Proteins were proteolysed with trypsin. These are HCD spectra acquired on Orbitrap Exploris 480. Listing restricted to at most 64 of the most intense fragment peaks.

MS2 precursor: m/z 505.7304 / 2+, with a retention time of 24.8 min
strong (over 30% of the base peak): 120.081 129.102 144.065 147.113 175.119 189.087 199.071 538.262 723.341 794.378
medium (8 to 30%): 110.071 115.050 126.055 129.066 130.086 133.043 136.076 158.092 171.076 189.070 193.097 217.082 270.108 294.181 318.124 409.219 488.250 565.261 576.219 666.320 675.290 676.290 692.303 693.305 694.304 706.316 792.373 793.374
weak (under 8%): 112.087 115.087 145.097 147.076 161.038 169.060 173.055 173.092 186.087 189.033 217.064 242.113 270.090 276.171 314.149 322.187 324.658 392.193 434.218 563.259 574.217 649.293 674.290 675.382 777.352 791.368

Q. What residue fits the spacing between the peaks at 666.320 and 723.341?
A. gap=57.021; residue=glycine (G); residue mass=57.021

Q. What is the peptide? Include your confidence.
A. DTAGQESFR (0.99)

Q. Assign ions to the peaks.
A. {"175.119": "y1", "322.187": "y2", "409.219": "y3", "538.262": "y4", "666.320": "y5", "723.341": "y6", "794.378": "y7", "217.082": "b2", "158.092": "y1-NH3", "392.193": "y3-NH3", "649.293": "y5-NH3", "324.658": "y5-H2O++", "706.316": "y6-NH3", "777.352": "y7-NH3", "199.071": "b2-H2O", "270.108": "b3-H2O", "189.087": "a2", "129.066": "internal AG", "145.097": "internal TA-CO", "173.092": "internal TA", "186.087": "internal GQ", "112.087": "R-NH3 immonium", "120.081": "F immonium"}

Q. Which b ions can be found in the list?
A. b2.

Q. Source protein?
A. RAB2A, member RAS onco family (RAB2A, A0A3Q1MHX8), residues 61 to 69; the same sequence is also encoded elsewhere (other genes: 1).